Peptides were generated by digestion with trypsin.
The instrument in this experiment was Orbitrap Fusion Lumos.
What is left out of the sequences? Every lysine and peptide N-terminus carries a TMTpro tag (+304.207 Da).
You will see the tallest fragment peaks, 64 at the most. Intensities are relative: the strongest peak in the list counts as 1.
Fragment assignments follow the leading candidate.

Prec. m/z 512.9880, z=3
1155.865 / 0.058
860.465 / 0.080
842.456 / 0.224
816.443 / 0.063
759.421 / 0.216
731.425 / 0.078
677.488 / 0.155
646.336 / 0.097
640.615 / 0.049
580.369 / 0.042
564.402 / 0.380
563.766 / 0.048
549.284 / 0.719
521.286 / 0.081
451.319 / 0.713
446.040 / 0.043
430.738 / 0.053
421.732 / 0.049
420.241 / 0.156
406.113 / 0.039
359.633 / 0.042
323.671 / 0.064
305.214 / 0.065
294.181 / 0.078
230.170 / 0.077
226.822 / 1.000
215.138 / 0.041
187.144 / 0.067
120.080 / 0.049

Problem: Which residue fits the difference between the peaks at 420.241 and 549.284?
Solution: The difference is 129.043, which corresponds to glutamate (E), residue mass 129.043.

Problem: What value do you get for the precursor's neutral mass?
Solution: Mass (neutral) 1535.942 Da, computed as (m/z − 1.00728) × 3.

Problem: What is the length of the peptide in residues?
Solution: A total of 8 residues.

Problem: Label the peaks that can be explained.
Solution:
y1 +K 451.319
y2 +L 564.402
y3 +L 677.488
b1 +D 420.241
b2 +E 549.284
b3 +P 646.336
b4 +L 759.421
b5 +T 860.465
b5-H2O 842.456
a2 521.286
a4 731.425
internal-LT-CO 187.144
internal-LT 215.138
whole tag 305.214

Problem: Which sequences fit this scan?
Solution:
* DEPLTLLK	high

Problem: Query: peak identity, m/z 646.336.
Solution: The ion b3 accounts for m/z 646.336: the first 3 residues (DEP), charge 1+.

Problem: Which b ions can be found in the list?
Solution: b1, b2, b3, b4 and b5.